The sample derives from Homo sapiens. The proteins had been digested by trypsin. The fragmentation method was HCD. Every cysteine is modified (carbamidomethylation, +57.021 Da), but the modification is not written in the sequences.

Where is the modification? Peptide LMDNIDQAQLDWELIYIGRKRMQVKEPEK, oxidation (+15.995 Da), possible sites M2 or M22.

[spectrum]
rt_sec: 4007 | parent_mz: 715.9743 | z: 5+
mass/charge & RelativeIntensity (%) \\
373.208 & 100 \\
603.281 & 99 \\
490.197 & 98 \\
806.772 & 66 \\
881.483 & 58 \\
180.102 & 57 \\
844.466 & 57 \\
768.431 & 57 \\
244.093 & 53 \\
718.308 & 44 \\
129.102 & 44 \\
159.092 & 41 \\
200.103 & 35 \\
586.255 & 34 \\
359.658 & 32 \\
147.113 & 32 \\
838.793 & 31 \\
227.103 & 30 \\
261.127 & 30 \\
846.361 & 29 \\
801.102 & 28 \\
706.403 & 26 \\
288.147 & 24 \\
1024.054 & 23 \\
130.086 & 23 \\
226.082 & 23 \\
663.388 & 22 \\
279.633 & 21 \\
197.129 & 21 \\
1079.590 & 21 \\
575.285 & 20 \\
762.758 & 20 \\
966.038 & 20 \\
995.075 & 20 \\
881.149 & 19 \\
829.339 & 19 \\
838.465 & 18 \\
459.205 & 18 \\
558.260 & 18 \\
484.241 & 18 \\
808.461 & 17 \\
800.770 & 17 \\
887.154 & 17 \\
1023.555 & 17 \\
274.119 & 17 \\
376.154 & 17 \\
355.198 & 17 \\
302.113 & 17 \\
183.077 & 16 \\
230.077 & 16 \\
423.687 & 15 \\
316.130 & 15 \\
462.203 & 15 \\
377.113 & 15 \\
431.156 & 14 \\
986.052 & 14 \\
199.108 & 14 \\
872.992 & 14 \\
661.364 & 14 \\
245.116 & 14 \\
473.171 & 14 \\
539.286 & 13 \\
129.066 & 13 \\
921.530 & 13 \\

LM(ox)DNIDQAQLDWELIYIGRKRMQVKEPEK, with M2 as the site. The fragment evidence, b4+ at 490.197, b5+ at 603.281 and y19+++ at 806.772, agrees with M2 but not with M22.

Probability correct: 99%
Labelled peaks:
129.10,y1-H2O+
130.09,y1-NH3+
147.11,y1+
159.09,Imm-W
197.13,b2-CH4SO+
199.11,int(EP-CO)
200.10,int(QA)
227.10,int(EP)
230.08,int(DN)
244.09,int(DQ)
261.13,b2+
274.12,int(DW-CO)
288.15,int(RM)
302.11,int(DW)
316.13,int(WE)
355.20,y3-H2O+
373.21,y3+
376.15,b3+
377.11,int(M(ox)DN)
431.16,int(DWE)
462.20,a4+
473.17,b4-NH3+
484.24,y4-H2O+
490.20,b4+
539.29,b5-CH4SO+
575.29,a5+
586.26,b5-NH3+
603.28,b5+
663.39,y16+++
706.40,y17+++
718.31,b6+
768.43,y18+++
806.77,y19+++
829.34,b7-NH3+
844.47,y20+++
846.36,b7+
887.15,y21+++